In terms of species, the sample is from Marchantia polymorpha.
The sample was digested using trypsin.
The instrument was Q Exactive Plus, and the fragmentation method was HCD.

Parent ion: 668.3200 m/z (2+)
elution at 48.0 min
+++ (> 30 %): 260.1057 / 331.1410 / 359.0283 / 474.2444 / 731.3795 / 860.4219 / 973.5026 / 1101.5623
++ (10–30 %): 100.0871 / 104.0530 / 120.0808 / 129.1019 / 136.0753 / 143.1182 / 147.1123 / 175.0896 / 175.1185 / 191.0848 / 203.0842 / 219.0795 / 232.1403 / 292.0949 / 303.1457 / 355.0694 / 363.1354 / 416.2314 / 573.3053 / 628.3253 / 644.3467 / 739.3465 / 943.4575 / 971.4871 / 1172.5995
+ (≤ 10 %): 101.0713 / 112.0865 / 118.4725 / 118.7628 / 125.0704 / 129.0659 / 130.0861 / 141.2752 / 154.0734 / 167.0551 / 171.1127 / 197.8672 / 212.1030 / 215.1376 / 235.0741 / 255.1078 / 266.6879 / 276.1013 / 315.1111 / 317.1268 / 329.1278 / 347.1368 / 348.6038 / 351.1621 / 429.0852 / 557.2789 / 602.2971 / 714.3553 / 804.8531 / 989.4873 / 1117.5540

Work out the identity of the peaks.
175.12 -> y1 | 232.14 -> y2 | 474.24 -> y4 | 573.31 -> y5 | 644.35 -> y6 | 731.38 -> y7 | 860.42 -> y8 | 973.50 -> y9 | 1101.56 -> y11 | 1172.60 -> y12 | 235.07 -> b2 | 292.09 -> b3 | 363.14 -> b4 | 714.36 -> y7-NH3 | 129.07 -> int AG | 143.12 -> int AV-CO | 171.11 -> int AV | 101.07 -> imm(Q) | 104.05 -> imm(M) | 112.09 -> imm(R-NH3)

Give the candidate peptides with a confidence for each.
{"M(diox)AGAIESAVNQGR": 0.90}

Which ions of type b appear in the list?
b2, b3 and b4.

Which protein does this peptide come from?
Uncharacterized protein (AXG93_1712s1150, A0A176VYW6), residues 833 to 845.